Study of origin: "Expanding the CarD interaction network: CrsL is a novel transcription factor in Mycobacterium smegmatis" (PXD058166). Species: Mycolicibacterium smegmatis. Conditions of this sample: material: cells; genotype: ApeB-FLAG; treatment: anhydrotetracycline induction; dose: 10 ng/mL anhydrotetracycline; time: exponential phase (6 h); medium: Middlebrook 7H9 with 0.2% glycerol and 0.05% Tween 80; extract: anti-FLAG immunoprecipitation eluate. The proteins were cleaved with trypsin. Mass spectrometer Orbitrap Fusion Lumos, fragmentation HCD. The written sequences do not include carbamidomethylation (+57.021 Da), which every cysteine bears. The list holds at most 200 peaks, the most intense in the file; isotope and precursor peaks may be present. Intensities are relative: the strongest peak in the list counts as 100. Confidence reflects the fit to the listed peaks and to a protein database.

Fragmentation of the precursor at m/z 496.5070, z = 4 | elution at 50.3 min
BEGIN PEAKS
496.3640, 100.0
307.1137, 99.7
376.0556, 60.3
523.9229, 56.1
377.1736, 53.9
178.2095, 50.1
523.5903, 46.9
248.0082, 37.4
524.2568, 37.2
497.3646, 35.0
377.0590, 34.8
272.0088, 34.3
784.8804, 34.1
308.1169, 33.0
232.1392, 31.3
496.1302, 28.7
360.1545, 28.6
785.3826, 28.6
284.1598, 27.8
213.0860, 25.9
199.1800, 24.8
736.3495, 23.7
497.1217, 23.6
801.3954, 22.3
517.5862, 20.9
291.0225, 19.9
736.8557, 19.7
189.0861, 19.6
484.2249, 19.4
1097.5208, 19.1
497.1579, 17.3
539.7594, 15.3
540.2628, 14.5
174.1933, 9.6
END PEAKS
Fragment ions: 523.9229 is y14+++ isotope, 523.5903 is y14+++, 524.2568 is y14+++ 2nd isotope, 784.8804 is y14++, 232.1392 is y2, 360.1545 is internal PDF, 785.3826 is y14++ isotope, 284.1598 is b3-H2O, 736.3495 is y13++, 801.3954 is y7, 736.8557 is y13++ isotope, 189.0861 is b2, 484.2249 is y4, 539.7594 is y10-H2O++, 540.2628 is y10-H2O++ isotope
Shortlist:
1. STIIPDFIGHTFAVHDGR | high
Formula: C90H135N25O26
Calculated mass: 1982.0010 Da
Taxon: Mycolicibacterium smegmatis
Residues whose order the peaks leave open: S1-T2, D6-T11, F12-V14, H15-D16, G17-R18